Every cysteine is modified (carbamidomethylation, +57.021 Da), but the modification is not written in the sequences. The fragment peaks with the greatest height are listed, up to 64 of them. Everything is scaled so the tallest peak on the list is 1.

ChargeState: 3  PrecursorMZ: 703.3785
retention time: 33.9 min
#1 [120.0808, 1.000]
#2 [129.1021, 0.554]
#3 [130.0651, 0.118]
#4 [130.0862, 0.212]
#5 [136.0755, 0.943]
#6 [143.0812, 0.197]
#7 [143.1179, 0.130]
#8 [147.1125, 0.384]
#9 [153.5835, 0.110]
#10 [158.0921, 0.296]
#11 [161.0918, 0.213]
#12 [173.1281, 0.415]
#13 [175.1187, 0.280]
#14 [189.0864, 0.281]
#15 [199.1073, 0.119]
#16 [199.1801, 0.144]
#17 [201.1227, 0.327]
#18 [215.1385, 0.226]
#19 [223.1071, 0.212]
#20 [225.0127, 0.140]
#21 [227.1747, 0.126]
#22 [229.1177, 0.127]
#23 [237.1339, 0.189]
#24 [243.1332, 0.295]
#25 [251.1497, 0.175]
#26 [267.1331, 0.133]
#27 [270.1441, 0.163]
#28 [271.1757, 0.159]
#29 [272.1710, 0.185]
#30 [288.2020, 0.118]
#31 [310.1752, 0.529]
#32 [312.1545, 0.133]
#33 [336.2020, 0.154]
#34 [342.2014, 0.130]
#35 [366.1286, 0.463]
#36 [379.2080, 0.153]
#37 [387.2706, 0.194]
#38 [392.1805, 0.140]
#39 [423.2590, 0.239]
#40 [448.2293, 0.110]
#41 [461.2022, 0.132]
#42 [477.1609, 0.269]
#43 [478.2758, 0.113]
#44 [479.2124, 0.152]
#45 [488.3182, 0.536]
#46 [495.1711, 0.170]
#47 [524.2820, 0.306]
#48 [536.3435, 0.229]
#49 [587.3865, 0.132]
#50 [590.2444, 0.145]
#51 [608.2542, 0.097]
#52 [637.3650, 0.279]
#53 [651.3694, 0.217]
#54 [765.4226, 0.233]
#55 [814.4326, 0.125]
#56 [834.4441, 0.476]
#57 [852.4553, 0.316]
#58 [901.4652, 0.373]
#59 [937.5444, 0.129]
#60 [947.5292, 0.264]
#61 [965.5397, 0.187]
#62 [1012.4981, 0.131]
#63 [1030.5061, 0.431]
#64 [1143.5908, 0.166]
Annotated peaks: 147.1125 [y_1] | 310.1752 [y_2] | 423.2590 [y_3] | 536.3435 [y_4] | 651.3694 [y_5] | 814.4326 [y_6] | 901.4652 [y_7] | 1030.5061 [y_8] | 1143.5908 [y_9] | 189.0864 [b_2] | 524.2820 [b_5] | 637.3650 [b_6] | 765.4226 [b_7] | 852.4553 [b_8] | 965.5397 [b_9] | 129.1021 [y_1-18] | 130.0862 [y_1-17] | 1012.4981 [y_8-18] | 270.1441 [b_3-18] | 834.4441 [b_8-18] | 947.5292 [b_9-18] | 161.0918 [a_2] | 937.5444 [a_9] | 173.1281 [int(TV-28)] | 199.1801 [int(LL-28)] | 201.1227 [int(TV)] | 215.1385 [int(LE-28)] | 227.1747 [int(LL)] | 229.1177 [int(DL)] | 237.1339 [int(VH)] | 243.1332 [int(LE)] | 251.1497 [int(HL)] | 336.2020 [int(VVH)] | 342.2014 [int(DLL)] | 366.1286 [int(SYD)] | 379.2080 [int(HLQ)] | 392.1805 [int(YDL)] | 478.2758 [int(VHLQ)] | 479.2124 [int(SYDL)] | 495.1711 [int(ESYD)] | 136.0755 [Imm-Y]
Best candidate: STVVHLQSLLESYDLLYK (99%)
Elemental formula: C97H154N22O30
Cleavages seen: 14 of 17
Observed mass: 2107.114 Da

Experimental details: Species listed for the study: Candidatus Kuenenia stuttgartensis and Candidatus Brocadia sapporoensis. The sample: material: enrichment culture biomass. The proteins were cleaved with trypsin. Spectra were recorded on Q Exactive using HCD fragmentation.